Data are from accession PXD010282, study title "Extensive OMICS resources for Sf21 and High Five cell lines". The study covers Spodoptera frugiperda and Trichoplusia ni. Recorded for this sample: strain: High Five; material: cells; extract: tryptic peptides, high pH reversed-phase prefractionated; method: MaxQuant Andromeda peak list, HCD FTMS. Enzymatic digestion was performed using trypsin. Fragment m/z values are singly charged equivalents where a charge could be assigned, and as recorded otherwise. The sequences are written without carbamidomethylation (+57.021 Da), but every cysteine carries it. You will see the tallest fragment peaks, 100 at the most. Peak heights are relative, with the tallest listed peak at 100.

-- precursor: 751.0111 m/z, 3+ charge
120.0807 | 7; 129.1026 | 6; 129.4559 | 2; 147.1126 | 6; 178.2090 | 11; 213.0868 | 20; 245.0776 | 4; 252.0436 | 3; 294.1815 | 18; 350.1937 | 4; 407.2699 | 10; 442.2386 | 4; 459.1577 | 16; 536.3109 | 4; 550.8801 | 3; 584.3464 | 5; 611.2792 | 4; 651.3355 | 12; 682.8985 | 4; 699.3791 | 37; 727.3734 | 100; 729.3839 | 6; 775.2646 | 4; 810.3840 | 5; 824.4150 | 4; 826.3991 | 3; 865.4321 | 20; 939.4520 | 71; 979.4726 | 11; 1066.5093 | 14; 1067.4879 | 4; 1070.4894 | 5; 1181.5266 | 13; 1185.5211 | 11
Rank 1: DGLRDGLPDMDSNDVDEIFK (confidence 99%)
Matched intensity: 87%
Backbone bonds with an ion: 13 of 19
Organism: Trichoplusia ni
Residues whose order the peaks leave open: D1-R4, D5-L7, D14-V15
Marked peaks: 727.37 -> b7+ | 939.45 -> b9+ | 699.38 -> a7+ | 213.09 -> PD internal | 865.43 -> y7+ | 294.18 -> y2+ | 459.16 -> PDMD internal | 1066.51 -> y9+ | 1181.53 -> y10+ | 651.34 -> y5+ | 1185.52 -> b11+ | 979.47 -> y8+ | 407.27 -> y3+ | 120.08 -> imm(F) | 147.11 -> y1+ | 129.10 -> y1-H2O+ | 1070.49 -> b10+ | 442.24 -> b4+ | 536.31 -> y4+ | 245.08 -> DE internal | 824.42 -> b8+